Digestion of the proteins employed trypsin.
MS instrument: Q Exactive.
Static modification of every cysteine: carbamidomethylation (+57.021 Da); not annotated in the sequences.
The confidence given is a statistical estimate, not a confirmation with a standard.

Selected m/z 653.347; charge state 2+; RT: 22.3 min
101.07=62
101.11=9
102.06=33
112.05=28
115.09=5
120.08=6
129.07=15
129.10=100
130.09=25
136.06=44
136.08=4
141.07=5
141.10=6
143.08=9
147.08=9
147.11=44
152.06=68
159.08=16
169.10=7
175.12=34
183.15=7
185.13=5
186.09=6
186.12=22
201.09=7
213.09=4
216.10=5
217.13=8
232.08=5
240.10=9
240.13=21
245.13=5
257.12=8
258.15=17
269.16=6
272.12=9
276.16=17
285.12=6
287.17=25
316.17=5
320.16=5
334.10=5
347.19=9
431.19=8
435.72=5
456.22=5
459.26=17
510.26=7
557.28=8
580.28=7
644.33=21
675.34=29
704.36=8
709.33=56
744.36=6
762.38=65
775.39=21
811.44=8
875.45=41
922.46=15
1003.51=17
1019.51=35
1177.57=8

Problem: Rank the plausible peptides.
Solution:
1. KGTPFAAQSAAEK, 90%

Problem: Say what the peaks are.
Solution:
147.11 y1
276.16 y2
347.19 y3
704.36 y7
775.39 y8
922.46 y9
1019.51 y10
510.26 y10^2
186.12 b2
287.17 b3
580.28 b12^2
129.10 y1-H2O
130.09 y1-NH3
258.15 y2-H2O
169.10 b2-NH3
269.16 b3-H2O
435.72 b9-H2O^2
101.11 a1
644.33 parent-H2O^2
272.12 int AAE
316.17 int PFA
101.07 imm(Q)
102.06 imm(E)
120.08 imm(F)
Apparently also in the isolation window: SSQQLSSEAAAAR/2 at m/z 653.32, with y1 175.12, b4 431.19, y5 459.26, y7 675.34, y8 762.38, y9 875.45, y10 1003.51